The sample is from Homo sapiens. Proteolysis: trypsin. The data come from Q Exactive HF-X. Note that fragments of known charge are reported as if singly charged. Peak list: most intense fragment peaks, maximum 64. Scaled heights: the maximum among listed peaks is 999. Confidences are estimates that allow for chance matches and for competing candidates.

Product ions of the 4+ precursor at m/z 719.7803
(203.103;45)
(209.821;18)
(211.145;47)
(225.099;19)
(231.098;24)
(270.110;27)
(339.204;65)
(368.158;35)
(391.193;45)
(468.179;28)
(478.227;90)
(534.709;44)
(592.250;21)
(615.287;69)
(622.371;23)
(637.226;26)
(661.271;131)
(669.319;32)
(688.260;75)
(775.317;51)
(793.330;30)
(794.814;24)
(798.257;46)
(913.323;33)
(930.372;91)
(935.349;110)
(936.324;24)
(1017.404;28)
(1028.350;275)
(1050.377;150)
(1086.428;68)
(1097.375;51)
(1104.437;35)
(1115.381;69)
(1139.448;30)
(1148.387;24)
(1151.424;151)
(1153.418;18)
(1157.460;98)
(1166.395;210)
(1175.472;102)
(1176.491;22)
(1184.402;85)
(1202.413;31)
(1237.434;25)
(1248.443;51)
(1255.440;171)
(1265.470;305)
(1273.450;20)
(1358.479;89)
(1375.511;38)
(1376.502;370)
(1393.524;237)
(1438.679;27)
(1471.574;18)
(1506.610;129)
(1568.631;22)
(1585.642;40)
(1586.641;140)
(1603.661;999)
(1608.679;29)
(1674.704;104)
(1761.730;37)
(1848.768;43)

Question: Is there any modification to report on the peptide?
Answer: Yes, it has phosphorylation on S6, carbamidomethylation on C19 and carbamidomethylation on C20.

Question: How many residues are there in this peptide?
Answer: 25 residues in total.

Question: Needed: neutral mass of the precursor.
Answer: Computed: 2875.092 Da. Method: (m/z − 1.00728) × 4.

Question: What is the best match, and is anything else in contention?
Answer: TEHSHS[+79.9663]PGDSSAPIQNTDC[+57.0215]C[+57.0215]HSSER, 0.95

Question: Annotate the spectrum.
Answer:
- y3, 391.193
- y4, 478.227
- y5, 615.287
- y6, 775.317
- y7, 935.349
- y7 2+, 468.179
- y8, 1050.377
- y9, 1151.424
- y10, 1265.470
- y11, 1393.524
- y12, 1506.610
- y13, 1603.661
- y14, 1674.704
- y15, 1761.730
- y16, 1848.768
- b2, 231.098
- b3, 368.158
- b5, 592.250
- b8, 913.323
- b9, 1028.350
- b10, 1115.381
- b11, 1202.413
- b12, 1273.450
- b12 2+, 637.226
- y10-NH3, 1248.443
- y11-H2O, 1375.511
- y11-NH3, 1376.502
- y11-H2O 2+, 688.260
- y13-H2O, 1585.642
- y13-NH3, 1586.641
- y13-H2O 2+, 793.330
- b6-H3PO4, 661.271
- b9-H3PO4, 930.372
- b10-H3PO4, 1017.404
- b10-H2O, 1097.375
- b11-H3PO4, 1104.437
- b11-H2O, 1184.402
- b12-H3PO4, 1175.472
- b12-H2O, 1255.440
- a2, 203.103
- PI internal, 211.145
- HS internal, 225.099
- PGD internal, 270.110
- PIQ internal, 339.204
- PIQNTD internal, 669.319

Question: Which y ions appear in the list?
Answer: y3, y4, y5, y6, y7, y8, y9, y10, y11, y12, y13, y14, y15 and y16.

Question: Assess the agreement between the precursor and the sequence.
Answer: Error -0.1 ppm vs. calculated m/z 719.7804.

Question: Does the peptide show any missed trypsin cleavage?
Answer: Missed sites: 0.